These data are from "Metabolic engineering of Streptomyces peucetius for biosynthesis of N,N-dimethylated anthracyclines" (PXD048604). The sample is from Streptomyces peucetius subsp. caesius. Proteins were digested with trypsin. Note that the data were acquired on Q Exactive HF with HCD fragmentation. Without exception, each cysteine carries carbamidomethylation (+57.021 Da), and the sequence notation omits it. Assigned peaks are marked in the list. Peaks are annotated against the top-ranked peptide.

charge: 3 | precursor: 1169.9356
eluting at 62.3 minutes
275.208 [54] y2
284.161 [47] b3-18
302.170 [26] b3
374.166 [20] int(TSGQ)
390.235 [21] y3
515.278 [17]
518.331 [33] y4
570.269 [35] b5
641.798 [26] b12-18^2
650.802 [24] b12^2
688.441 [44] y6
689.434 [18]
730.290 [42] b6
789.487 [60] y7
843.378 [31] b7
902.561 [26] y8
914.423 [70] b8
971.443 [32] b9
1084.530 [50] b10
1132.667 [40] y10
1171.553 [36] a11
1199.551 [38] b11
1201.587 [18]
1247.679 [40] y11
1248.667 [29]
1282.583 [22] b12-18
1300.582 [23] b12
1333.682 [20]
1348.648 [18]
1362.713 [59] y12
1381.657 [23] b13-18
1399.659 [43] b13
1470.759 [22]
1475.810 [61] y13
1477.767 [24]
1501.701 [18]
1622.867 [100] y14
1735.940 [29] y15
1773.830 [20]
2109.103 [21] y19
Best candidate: STLMHCLAGLDTVTSGQIFLDDTEITGLKDKK - 99%
PTMs: only the fixed ones
Monoisotopic mass: 3506.7637 Da
Precursor mass error: +6.1 ppm
Intensity explained: 85%
Bond coverage: 22 of 31
Taxon: Streptomyces peucetius